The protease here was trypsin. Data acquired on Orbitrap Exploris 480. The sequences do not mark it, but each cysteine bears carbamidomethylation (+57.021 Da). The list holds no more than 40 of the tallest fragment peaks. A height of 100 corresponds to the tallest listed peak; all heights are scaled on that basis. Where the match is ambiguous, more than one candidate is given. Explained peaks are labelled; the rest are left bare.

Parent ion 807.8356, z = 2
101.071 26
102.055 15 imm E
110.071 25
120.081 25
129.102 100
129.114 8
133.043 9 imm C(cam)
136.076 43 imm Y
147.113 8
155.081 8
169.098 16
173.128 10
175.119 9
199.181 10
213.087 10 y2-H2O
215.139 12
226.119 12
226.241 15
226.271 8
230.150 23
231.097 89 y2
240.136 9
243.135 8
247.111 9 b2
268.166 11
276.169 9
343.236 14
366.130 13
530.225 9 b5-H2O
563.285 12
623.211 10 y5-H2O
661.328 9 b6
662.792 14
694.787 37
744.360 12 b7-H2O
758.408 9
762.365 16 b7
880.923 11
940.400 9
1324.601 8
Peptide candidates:
1) M(ox)VETALTPDSCYPD | 90%
Molecular formula: C67H103N15O27S2
Precursor mass error: -1.4 ppm
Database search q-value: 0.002
Neutral mass: 1613.657 Da